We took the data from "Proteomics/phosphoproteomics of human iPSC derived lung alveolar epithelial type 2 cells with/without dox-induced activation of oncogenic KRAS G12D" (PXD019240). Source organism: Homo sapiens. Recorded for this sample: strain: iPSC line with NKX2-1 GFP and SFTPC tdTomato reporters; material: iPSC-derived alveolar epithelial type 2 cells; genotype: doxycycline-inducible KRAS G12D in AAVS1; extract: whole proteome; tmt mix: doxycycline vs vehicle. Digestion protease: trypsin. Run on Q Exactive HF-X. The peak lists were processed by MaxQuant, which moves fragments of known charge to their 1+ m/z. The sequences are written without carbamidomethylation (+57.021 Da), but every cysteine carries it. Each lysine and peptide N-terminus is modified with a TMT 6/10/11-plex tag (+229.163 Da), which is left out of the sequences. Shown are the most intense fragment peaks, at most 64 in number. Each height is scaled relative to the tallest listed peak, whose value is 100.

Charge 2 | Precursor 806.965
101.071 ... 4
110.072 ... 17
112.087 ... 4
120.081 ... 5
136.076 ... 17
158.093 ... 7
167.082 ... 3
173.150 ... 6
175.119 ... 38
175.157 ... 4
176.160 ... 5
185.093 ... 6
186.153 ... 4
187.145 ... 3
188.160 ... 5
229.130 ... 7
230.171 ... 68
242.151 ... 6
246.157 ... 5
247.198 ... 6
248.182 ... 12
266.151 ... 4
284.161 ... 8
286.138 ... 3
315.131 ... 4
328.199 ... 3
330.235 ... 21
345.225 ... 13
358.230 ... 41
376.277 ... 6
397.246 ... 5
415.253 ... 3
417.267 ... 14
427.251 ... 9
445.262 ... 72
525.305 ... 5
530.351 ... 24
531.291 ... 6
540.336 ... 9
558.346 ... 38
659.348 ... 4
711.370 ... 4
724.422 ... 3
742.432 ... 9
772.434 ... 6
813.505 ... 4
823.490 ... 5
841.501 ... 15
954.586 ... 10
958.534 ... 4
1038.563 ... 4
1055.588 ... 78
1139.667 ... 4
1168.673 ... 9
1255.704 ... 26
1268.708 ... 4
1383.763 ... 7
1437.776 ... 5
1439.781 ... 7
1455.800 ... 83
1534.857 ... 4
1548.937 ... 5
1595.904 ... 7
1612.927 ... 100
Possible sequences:
- QSIPSVLQGEVAR [0.99]
Formula: C67[13C]4H122N19[15N]O22 | Theoretical neutral mass: 1611.9147 Da | Share of listed intensity explained: 77% | Bond coverage: 12 of 12 | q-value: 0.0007 | From protein: Mediator of RNA polymerase II transcription subunit 15 (MED15, Q96RN5) | Residues: 672-684 | Species: Homo sapiens | Neutral mass: 1611.915 Da
Identified fragments:
101.07 Imm-Q
112.09 Imm-R-NH3
158.09 y1-NH3+
167.08 internal PS-H2O
175.12 y1+
185.09 internal PS
229.13 y2-NH3+
230.17 intact tag
242.15 internal LQ
246.16 y2+
266.15 internal PSV-H2O
284.16 internal PSV
286.14 internal GEV
315.13 internal QGE
328.20 y3-NH3+
330.24 a1+
345.23 y3+
358.23 b1+
397.25 internal IPSV
417.27 a2+
427.25 b2-H2O+
445.26 b2+
525.31 internal PSVLQ
530.35 a3+
531.29 y5+
540.34 b3-H2O+
558.35 b3+
659.35 y6+
724.42 b5-H2O+
742.43 b5+
772.43 y7+
813.51 a6+
823.49 b6-H2O+
841.50 b6+
954.59 b7+
958.53 y9+
1038.56 y10-NH3+
1055.59 y10+
1139.67 b9+
1168.67 y11+
1255.70 y12+
1268.71 b10+
1612.93 precursor+